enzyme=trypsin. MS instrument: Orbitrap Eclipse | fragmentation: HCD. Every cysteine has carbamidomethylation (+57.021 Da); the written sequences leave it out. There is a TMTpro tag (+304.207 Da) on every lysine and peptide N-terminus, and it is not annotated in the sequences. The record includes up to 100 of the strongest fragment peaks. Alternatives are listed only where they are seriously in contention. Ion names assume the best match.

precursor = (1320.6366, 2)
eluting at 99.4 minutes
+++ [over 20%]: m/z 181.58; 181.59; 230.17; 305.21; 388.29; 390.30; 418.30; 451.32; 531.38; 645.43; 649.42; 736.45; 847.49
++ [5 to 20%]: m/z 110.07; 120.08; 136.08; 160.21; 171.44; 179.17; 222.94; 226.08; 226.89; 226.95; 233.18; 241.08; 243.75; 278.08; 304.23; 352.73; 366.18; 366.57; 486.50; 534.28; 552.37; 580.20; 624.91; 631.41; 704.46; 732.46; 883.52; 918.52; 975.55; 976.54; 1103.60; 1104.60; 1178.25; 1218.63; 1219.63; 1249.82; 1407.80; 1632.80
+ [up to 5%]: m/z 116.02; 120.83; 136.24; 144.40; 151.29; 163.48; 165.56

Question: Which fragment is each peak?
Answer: 451.32 = y1 | 552.37 = y2 | 649.42 = y3 | 736.45 = y4 | 883.52 = y5 | 418.30 = b1 | 531.38 = b2 | 645.43 = b3 | 732.46 = b4 | 847.49 = b5 | 918.52 = b6 | 975.55 = b7 | 1103.60 = b8 | 1218.63 = b9 | 631.41 = y3-H2O | 390.30 = a1 | 704.46 = a4 | 120.08 = imm(F) | 305.21 = cleaved tag | 1104.60 = b8 M+1 | 1219.63 = b9 M+1

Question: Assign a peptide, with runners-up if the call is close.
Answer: LLNSDAGQDS(+79.97)ENEFSPTK
Match probability: 0.99

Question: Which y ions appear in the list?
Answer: y1, y2, y3, y4 and y5.

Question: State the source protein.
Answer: AP2 domain transcription factor AP2-I (PF3D7_1007700, Q8IJW6), residues 904 to 921.